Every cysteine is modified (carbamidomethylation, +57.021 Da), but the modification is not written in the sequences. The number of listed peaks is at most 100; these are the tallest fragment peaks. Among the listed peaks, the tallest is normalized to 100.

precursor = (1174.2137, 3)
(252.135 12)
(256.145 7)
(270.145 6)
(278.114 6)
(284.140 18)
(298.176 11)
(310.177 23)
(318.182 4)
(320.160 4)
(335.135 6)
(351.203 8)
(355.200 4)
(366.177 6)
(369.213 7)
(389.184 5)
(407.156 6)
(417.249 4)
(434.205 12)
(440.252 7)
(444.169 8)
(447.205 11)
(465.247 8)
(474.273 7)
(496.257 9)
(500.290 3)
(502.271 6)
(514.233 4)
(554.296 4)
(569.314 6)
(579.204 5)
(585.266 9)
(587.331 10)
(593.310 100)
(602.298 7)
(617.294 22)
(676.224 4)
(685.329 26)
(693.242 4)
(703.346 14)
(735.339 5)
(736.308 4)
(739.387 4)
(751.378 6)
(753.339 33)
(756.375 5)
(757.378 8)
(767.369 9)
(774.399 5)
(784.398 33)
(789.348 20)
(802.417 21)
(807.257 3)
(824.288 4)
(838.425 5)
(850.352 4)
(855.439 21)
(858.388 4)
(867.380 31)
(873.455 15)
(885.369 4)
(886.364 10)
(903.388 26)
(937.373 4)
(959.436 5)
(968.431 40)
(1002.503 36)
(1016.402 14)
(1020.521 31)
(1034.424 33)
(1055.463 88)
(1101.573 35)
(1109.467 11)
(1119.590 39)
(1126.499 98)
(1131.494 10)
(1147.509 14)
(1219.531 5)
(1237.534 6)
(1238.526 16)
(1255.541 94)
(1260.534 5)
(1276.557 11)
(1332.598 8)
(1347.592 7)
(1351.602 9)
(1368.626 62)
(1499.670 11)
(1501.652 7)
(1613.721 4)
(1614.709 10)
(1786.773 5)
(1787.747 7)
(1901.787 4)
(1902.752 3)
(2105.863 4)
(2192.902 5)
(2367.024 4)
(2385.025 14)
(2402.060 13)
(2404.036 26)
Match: VGYNPATVAFVPISGFN(+0.98)GDNMLEASTNCPWYK 55% or VGYNPATVAFVPISGFNGDN(+0.98)MLEASTNCPWYK 40%
Positional isomers that this scan does not fully resolve.
From protein: Elongation factor 1-alpha (TEF, Q09069); Location: 180-211; Observed mass: 3519.619 Da
Assigned peaks (best match):
y2+	310.177
y3+	496.257
y4+	593.310
y5+	753.339
y6+	867.380
y7+	968.431
y8+	1055.463
y9+	1126.499
y10+	1255.541
y11+	1368.626
y12+	1499.670
y13+	1613.721
y21+	2402.060
b3+	320.160
b4+	434.205
b6+	602.298
b7+	703.346
b8+	802.417
b9+	873.455
b10+	1020.521
b11+	1119.590
y5-NH3+	736.308
y6-NH3+	850.352
y9-NH3+	1109.467
y10-H2O+	1237.534
y10-NH3+	1238.526
y11-NH3+	1351.602
y21-NH3+	2385.025
b5-NH3+	514.233
b6-NH3+	585.266
b7-H2O+	685.329
b8-H2O+	784.398
b9-H2O+	855.439
b10-H2O+	1002.503
b11-H2O+	1101.573
PAT-H2O internal	252.135
PW-CO internal	256.145
PAT internal	270.145
YN internal	278.114
PW internal	284.140
PIS internal	298.176
VAF internal	318.182
GYN internal	335.135
PISG internal	355.200
PATV internal	369.213
SGFN(+0.98) internal	407.156
VAFV internal	417.249
PATVA internal	440.252
CPW internal	444.169
PWY internal	447.205
PISGF internal	502.271
PISGFN(+0.98) internal	617.294

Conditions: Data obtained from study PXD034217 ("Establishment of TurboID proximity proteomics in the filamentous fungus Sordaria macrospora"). Biological source: Sordaria macrospora. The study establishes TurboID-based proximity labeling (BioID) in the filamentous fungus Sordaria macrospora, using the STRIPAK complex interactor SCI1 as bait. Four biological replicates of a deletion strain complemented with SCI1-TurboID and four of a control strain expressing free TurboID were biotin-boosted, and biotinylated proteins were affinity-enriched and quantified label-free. Cleaved with trypsin. Acquired on Q Exactive HF. The software merged each recognised isotope cluster into one peak at charge 1.